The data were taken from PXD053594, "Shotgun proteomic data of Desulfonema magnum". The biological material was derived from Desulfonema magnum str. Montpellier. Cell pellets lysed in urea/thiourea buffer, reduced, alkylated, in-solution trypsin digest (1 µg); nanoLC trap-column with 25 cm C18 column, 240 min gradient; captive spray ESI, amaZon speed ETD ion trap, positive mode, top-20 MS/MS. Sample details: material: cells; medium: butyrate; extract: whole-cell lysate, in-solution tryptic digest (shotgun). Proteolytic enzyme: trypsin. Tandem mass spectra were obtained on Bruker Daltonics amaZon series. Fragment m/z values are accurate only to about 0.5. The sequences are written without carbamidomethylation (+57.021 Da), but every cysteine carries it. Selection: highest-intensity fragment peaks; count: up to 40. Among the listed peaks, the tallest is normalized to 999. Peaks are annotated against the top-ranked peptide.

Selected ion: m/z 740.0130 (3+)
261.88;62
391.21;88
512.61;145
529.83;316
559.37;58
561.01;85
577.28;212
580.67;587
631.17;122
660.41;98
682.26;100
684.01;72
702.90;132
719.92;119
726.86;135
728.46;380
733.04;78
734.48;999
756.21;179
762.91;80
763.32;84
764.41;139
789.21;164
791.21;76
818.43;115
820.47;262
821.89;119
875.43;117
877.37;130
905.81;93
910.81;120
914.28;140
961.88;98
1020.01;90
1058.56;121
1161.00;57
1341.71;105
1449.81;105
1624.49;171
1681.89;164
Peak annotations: y2 = 261.88, y3 = 391.21, y4 = 577.28, y5 = 763.32, y6 = 877.37, y8 2+ = 580.67, y9 2+ = 631.17, b9 = 1058.56, b9 2+ = 529.83, b11 = 1341.71, b12 2+ = 728.46, b14 2+ = 914.28, y4-H2O = 559.37, b14-H2O 2+ or b14-NH3 2+ = 905.81
Rank 1: KLNNWGEDTPWNWWESR - probable
Cleavages seen: 7 of 16 | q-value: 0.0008 | Protein: Formylmethanofuran dehydrogenase subunit E domain-containing protein (dnm_057640, A0A975BQA2) | Species: Desulfonema magnum | Order not shown by the fragments: K1-D8, P10-W11, S16-R17